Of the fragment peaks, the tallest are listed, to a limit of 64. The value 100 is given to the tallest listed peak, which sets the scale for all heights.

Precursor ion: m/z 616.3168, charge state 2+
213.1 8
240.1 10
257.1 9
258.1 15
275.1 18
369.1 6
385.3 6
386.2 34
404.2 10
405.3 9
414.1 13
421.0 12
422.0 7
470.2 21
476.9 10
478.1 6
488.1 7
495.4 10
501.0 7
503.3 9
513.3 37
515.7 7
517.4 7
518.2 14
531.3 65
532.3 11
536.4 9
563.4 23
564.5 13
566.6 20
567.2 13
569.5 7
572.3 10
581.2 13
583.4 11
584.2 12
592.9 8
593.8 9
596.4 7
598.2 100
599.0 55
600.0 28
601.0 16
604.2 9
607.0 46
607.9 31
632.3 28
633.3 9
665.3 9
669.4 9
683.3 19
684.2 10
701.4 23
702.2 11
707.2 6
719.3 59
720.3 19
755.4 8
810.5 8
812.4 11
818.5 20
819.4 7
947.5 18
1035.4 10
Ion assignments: 531.3 = y5, 632.3 = y6, 719.3 = y7, 818.5 = y8, 947.5 = y9, 414.1 = b5, 513.3 = b6, 701.4 = b8, 683.3 = b8-H2O, 257.1 = a4, 386.2 = a5, 607.0 = parent-H2O^2, 532.3 = y5 iso1, 633.3 = y6 iso1, 684.2 = b8-H2O iso1, 702.2 = b8 iso1, 720.3 = y7 iso1, 819.4 = y8 iso1
Best match: AAAAEVSTPSATR, 99%
Elemental formula: C50H86N16O20 | Error: -1.1 ppm | Matched intensity: 40% | Bonds covered: 5 of 12 | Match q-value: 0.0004 | Precursor neutral mass: 1230.619 Da | Residues whose order the peaks leave open: P9-R13

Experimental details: Only two runs are present: one labelled as a control and one labelled 'PDSSalt', probably a salt treatment or a different sample type. Proteolytic enzyme: trypsin. Peptide fragmentation: CID. Expect fragment mass errors of up to 0.5 m/z.